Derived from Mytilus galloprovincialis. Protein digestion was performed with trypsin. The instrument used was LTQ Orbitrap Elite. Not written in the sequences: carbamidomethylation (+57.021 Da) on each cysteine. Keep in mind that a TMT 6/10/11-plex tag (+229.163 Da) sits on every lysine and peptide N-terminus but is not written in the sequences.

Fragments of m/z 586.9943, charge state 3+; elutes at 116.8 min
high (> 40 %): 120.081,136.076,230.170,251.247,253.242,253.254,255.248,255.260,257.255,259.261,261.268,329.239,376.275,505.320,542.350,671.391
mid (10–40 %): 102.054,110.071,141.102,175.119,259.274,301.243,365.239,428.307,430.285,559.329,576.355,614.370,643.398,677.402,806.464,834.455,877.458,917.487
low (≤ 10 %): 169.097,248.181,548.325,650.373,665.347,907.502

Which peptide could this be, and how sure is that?
VVNEYTFTAEK
Conf.: firm

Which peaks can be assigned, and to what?
376.28 [y1], 505.32 [y2], 576.36 [y3], 677.40 [y4], 329.24 [b1], 428.31 [b2], 542.35 [b3], 671.39 [b4], 834.46 [b5], 559.33 [y3-NH3], 806.46 [y5-H2O], 907.50 [y6-H2O], 917.49 [b6-H2O], 301.24 [a1], 643.40 [a4], 102.05 [imm(E)], 120.08 [imm(F)], 136.08 [imm(Y)], 230.17 [intact tag]